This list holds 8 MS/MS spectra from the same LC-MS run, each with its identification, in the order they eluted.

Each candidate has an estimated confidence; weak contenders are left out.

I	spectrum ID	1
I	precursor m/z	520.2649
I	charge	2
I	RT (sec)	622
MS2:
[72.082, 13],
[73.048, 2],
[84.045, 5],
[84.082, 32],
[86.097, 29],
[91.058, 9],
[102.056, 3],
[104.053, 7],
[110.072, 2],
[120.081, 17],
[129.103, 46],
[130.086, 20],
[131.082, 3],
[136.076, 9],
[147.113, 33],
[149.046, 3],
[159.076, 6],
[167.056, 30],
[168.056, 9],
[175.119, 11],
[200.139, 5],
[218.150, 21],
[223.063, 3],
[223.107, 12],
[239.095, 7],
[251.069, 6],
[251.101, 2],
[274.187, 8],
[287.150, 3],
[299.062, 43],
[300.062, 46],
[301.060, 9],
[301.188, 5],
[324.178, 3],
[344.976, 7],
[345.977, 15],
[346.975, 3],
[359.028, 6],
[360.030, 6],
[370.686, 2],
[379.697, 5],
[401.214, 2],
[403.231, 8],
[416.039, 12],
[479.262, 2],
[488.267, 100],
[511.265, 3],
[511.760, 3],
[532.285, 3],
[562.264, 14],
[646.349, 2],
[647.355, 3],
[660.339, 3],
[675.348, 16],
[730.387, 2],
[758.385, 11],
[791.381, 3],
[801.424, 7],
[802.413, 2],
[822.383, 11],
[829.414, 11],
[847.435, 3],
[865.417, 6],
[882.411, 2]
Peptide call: FREELM(ox)AK
Estimated confidence: secure, 99%
Next best: nothing close
PTMs: oxidation on M6
Precursor error: -1.5 ppm
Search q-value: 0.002
From protein: ATP synthase subunit b (atpF, Q1DF98)
Protein's organism: Myxococcus xanthus
Ions assigned: 147.113 -> y1; 218.150 -> y2; 562.264 -> b4; 675.348 -> b5; 822.383 -> b6; 129.103 -> y1-18; 130.086 -> y1-17; 200.139 -> y2-18; 301.188 -> y3-64; 287.150 -> b2-17; 758.385 -> b6-64; 647.355 -> a5; 488.267 -> precursor-64^2+; 511.265 -> precursor-18^2+; 84.045 -> immonium E-18; 84.082 -> immonium K-17; 86.097 -> immonium L/I; 102.056 -> immonium E; 104.053 -> immonium M; 120.081 -> immonium F

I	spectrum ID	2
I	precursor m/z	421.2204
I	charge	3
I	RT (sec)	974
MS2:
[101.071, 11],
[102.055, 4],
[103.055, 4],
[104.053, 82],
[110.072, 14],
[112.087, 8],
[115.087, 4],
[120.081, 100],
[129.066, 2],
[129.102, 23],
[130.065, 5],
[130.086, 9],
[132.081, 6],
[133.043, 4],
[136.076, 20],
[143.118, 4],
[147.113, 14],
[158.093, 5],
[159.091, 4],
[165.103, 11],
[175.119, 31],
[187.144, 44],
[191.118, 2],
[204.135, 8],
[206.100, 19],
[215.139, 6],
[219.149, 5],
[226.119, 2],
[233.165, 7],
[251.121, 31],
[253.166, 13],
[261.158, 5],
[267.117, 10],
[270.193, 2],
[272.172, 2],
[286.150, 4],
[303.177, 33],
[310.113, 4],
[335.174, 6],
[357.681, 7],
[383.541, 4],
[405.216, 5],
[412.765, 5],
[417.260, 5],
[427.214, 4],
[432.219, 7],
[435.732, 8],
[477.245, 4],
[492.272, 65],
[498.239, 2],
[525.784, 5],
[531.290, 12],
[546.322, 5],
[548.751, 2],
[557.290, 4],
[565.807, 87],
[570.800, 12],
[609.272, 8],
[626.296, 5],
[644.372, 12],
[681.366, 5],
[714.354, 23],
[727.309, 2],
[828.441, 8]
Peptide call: MFLRPQGEQR
Estimated confidence: secure, 99%
Next best: nothing close
PTMs: none
Precursor error: -0.3 ppm
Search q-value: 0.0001
From protein: Lipoprotein (MXAN_2270, Q1DA32)
Protein's organism: Myxococcus xanthus
Ions assigned: 175.119 -> y1; 303.177 -> y2; 432.219 -> y3; 714.354 -> y6; 357.681 -> y6^2+; 435.732 -> y7^2+; 492.272 -> y8^2+; 565.807 -> y9^2+; 158.093 -> y1-17; 286.150 -> y2-17; 427.214 -> y7-17^2+; 557.290 -> y9-17^2+; 251.121 -> a2; 226.119 -> internal-PQ; 233.165 -> internal-FL-28; 261.158 -> internal-FL; 270.193 -> internal-LR; 417.260 -> internal-FLR; 101.071 -> immonium Q; 102.055 -> immonium E; 104.053 -> immonium M; 112.087 -> immonium R-17; 120.081 -> immonium F

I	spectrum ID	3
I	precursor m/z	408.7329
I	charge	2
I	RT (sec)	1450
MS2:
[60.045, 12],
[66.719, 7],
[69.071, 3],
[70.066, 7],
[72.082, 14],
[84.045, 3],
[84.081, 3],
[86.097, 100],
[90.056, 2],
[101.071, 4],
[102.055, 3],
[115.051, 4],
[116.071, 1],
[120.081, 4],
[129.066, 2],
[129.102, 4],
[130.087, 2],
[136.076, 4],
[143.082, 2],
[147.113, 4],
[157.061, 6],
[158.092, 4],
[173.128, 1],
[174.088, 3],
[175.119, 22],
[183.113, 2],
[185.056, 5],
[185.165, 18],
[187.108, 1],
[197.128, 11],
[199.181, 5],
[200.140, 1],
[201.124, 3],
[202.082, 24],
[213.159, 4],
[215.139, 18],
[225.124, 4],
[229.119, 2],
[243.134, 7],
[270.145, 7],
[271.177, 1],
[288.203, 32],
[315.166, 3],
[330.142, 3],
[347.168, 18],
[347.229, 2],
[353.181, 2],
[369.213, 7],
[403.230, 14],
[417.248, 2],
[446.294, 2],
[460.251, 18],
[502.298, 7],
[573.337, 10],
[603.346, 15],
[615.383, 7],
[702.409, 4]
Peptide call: SNLVDLR
Estimated confidence: secure, 99%
Next best: nothing close
PTMs: none
Precursor error: +1.4 ppm
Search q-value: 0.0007
From protein: Protein QmcA (MXAN_3984, Q1D5A9)
Protein's organism: Myxococcus xanthus
Ions assigned: 175.119 -> y1; 288.203 -> y2; 403.230 -> y3; 502.298 -> y4; 615.383 -> y5; 202.082 -> b2; 315.166 -> b3; 158.092 -> y1-17; 271.177 -> y2-17; 185.056 -> b2-17; 60.045 -> a1; 174.088 -> a2; 185.165 -> internal-LV-28; 201.124 -> internal-DL-28; 213.159 -> internal-LV; 229.119 -> internal-DL; 72.082 -> immonium V; 86.097 -> immonium L/I

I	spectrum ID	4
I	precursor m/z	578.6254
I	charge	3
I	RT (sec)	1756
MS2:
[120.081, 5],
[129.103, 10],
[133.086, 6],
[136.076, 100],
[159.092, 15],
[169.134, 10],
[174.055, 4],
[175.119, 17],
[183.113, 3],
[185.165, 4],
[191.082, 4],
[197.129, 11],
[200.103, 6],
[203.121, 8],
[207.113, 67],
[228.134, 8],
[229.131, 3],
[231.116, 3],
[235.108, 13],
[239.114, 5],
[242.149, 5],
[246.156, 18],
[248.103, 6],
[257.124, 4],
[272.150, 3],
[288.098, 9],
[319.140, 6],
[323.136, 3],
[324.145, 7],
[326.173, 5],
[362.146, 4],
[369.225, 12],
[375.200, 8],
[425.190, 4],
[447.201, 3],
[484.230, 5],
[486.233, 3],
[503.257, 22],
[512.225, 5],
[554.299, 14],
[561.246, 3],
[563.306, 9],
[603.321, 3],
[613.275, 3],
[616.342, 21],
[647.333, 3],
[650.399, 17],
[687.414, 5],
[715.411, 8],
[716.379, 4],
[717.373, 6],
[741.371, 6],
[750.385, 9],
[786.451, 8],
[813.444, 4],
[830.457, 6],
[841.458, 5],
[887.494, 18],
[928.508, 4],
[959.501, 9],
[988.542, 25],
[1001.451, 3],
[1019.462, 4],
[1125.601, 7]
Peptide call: AYSTWHTTAVLQEAR
Estimated confidence: secure, 99%
Next best: nothing close
PTMs: none
Precursor error: +0.6 ppm
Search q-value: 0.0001
From protein: acyl-CoA oxidase (MXAN_6432, Q1CYG7)
Protein's organism: Myxococcus xanthus
Ions assigned: 175.119 -> y1; 246.156 -> y2; 375.200 -> y3; 503.257 -> y4; 616.342 -> y5; 715.411 -> y6; 786.451 -> y7; 887.494 -> y8; 988.542 -> y9; 1125.601 -> y10; 563.306 -> y10^2+; 750.385 -> y13^2+; 235.108 -> b2; 1019.462 -> b9; 229.131 -> y2-17; 486.233 -> y4-17; 554.299 -> y10-18^2+; 647.333 -> y11-18^2+; 1001.451 -> b9-18; 207.113 -> a2; 239.114 -> internal-HT; 242.149 -> internal-LQ; 324.145 -> internal-WH; 425.190 -> internal-TWH; 512.225 -> internal-STWH; 136.076 -> immonium Y; 159.092 -> immonium W

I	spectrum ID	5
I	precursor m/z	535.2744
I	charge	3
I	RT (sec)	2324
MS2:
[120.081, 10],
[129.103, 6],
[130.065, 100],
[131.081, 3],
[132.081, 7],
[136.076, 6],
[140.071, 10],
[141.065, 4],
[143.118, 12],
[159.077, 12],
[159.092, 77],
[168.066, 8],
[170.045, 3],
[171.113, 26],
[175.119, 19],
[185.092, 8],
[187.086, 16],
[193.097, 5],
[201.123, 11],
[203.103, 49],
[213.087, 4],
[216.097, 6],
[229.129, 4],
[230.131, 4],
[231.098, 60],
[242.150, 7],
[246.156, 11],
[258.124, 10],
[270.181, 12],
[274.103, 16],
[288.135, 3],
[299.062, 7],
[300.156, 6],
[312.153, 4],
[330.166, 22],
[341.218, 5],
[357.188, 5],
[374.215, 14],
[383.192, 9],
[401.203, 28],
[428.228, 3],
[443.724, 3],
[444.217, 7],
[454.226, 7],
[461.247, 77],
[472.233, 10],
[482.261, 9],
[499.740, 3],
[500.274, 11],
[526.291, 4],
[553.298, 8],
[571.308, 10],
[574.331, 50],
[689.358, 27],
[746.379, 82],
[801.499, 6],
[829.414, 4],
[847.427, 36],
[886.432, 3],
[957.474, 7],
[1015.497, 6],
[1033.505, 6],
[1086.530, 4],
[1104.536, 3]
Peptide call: TEVAVAWTGDISQAR
Estimated confidence: secure, 99%
Next best: nothing close
PTMs: none
Precursor error: +0.7 ppm
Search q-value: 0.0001
From protein: Porin (MXAN_5855, Q1D031)
Protein's organism: Myxococcus xanthus
Ions assigned: 175.119 -> y1; 246.156 -> y2; 374.215 -> y3; 461.247 -> y4; 574.331 -> y5; 689.358 -> y6; 746.379 -> y7; 847.427 -> y8; 1033.505 -> y9; 1104.536 -> y10; 231.098 -> b2; 330.166 -> b3; 401.203 -> b4; 500.274 -> b5; 571.308 -> b6; 229.129 -> y2-17; 357.188 -> y3-17; 444.217 -> y4-17; 829.414 -> y8-18; 1015.497 -> y9-18; 1086.530 -> y10-18; 213.087 -> b2-18; 312.153 -> b3-18; 383.192 -> b4-18; 482.261 -> b5-18; 553.298 -> b6-18; 203.103 -> a2; 131.081 -> internal-TG-28; 141.065 -> internal-TG-18; 143.118 -> internal-VA-28; 159.077 -> internal-TG; 171.113 -> internal-VA; 201.123 -> internal-IS; 216.097 -> internal-SQ; 230.131 -> internal-AW-28; 242.150 -> internal-AVA; 258.124 -> internal-AW; 270.181 -> internal-VAV; 274.103 -> internal-TGD; 288.135 -> internal-WT; 300.156 -> internal-EVA; 341.218 -> internal-VAVA; 428.228 -> internal-AVAW; 159.092 -> immonium W

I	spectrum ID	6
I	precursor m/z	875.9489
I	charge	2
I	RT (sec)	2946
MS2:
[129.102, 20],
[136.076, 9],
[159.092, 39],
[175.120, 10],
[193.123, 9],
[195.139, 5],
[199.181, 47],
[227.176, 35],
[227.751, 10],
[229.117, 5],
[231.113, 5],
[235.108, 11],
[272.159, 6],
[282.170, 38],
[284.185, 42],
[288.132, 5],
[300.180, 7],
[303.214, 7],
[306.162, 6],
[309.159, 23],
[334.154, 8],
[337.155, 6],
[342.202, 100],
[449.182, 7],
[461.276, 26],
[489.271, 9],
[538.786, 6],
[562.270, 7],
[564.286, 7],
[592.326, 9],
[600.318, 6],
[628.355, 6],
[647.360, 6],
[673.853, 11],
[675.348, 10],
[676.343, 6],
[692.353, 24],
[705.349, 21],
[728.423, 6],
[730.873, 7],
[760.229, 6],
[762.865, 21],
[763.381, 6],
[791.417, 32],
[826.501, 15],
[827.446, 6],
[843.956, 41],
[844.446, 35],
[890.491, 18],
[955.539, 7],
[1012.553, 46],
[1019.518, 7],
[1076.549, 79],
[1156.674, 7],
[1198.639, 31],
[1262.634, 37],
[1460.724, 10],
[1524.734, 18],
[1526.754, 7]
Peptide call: ILDFWGEVVQM(ox)NRK
Estimated confidence: secure, 99%
Next best: nothing close
PTMs: oxidation on M11
Precursor error: -2.3 ppm
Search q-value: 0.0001
From protein: Patatin-like phospholipase family protein (MXAN_4295, Q1D4F3)
Protein's organism: Myxococcus xanthus
Ions assigned: 303.214 -> y2; 564.286 -> y4; 692.353 -> y5; 791.417 -> y6; 890.491 -> y7; 1019.518 -> y8; 1076.549 -> y9; 538.786 -> y9^2+; 1262.634 -> y10; 705.349 -> y11^2+; 1524.734 -> y12; 762.865 -> y12^2+; 227.176 -> b2; 342.202 -> b3; 489.271 -> b4; 675.348 -> b5; 129.102 -> y1-18; 628.355 -> y5-64; 1012.553 -> y9-64; 1198.639 -> y10-64; 1460.724 -> y12-64; 199.181 -> a2; 461.276 -> a4; 843.956 -> precursor-64^2+; 229.117 -> internal-LD; 306.162 -> internal-FW-28; 334.154 -> internal-FW; 449.182 -> internal-DFW; 562.270 -> internal-LDFW; 159.092 -> immonium W

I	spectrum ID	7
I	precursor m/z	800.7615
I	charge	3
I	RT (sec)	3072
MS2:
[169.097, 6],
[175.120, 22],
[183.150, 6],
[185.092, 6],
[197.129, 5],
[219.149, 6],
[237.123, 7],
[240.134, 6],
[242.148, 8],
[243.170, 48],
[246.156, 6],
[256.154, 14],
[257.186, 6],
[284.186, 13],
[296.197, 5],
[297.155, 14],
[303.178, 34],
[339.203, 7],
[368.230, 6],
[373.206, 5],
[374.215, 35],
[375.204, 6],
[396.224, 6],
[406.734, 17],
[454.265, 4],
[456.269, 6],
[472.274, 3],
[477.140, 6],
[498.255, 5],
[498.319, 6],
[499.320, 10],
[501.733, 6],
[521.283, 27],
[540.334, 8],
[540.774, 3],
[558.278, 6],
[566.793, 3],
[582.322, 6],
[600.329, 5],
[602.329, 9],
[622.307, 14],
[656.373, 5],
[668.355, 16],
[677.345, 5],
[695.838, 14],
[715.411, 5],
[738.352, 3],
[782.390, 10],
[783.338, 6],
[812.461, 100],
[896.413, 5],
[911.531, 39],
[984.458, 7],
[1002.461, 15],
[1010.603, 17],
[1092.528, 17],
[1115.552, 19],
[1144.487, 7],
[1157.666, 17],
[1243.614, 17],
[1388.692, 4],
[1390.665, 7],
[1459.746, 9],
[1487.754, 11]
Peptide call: YTAAVHGGSSALQFVVPIQVAER
Estimated confidence: probable, 90%
Next best: nothing close
PTMs: none
Precursor error: +1.2 ppm
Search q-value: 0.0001
From protein: Invertase recombinase-like protein (MXAN_6270, Q1CYX4)
Protein's organism: Myxococcus xanthus
Ions assigned: 175.120 -> y1; 375.204 -> y3; 602.329 -> y5; 715.411 -> y6; 812.461 -> y7; 406.734 -> y7^2+; 911.531 -> y8; 456.269 -> y8^2+; 1010.603 -> y9; 1157.666 -> y10; 1002.461 -> b11; 501.733 -> b11^2+; 1115.552 -> b12; 558.278 -> b12^2+; 1243.614 -> b13; 622.307 -> b13^2+; 1390.665 -> b14; 695.838 -> b14^2+; 984.458 -> b11-18; 237.123 -> a2; 197.129 -> internal-VP; 242.148 -> internal-LQ; 296.197 -> internal-VVP; 339.203 -> internal-PIQ

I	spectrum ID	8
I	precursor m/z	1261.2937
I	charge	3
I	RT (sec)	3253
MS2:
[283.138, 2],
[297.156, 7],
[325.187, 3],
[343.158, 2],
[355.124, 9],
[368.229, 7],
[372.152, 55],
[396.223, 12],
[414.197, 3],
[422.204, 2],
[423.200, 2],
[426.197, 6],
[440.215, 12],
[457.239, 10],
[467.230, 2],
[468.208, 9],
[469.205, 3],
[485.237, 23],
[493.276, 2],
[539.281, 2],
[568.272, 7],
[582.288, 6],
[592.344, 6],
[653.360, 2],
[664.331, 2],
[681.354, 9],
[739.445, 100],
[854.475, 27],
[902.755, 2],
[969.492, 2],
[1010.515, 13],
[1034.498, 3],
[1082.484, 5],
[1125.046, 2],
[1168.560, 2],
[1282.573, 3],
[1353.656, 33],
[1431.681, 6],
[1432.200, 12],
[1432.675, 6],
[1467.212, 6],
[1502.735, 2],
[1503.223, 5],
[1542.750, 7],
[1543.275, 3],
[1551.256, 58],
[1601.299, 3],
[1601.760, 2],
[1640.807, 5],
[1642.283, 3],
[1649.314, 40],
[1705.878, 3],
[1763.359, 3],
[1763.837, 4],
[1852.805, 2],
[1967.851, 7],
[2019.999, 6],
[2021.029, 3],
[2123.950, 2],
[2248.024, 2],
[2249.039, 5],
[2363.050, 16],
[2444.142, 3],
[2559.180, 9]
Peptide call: NAADLPVPAAGVPC(cam)ISNDSFRFGANSAIDDPTPVVAR
Estimated confidence: probable, 90%
Next best: nothing close
PTMs: carbamidomethylation on C14
Precursor error: +1.7 ppm
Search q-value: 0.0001
From protein: Type IV major pilin protein PilA (pilA, Q59589)
Protein's organism: Myxococcus xanthus
Ions assigned: 739.445 -> y7; 854.475 -> y8; 969.492 -> y9; 2019.999 -> y19; 1010.515 -> y19^2+; 1125.046 -> y21^2+; 1168.560 -> y22^2+; 1353.656 -> y25^2+; 1431.681 -> y27^2+; 1467.212 -> y28^2+; 1502.735 -> y29^2+; 1551.256 -> y30^2+; 1649.314 -> y32^2+; 1705.878 -> y33^2+; 1763.359 -> y34^2+; 372.152 -> b4; 485.237 -> b5; 582.288 -> b6; 681.354 -> b7; 1542.750 -> y30-17^2+; 1640.807 -> y32-17^2+; 355.124 -> b4-17; 467.230 -> b5-18; 468.208 -> b5-17; 664.331 -> b7-17; 457.239 -> a5; 653.360 -> a7; 297.156 -> internal-PAAG; 325.187 -> internal-AGVP; 396.223 -> internal-PAAGV; 493.276 -> internal-PVPAAG

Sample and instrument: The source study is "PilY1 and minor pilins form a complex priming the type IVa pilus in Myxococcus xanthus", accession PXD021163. Sample origin: Myxococcus xanthus DK 1622. Sample conditions: strain: DK1622 derivative. Proteins were digested with trypsin. MS instrument: Q Exactive.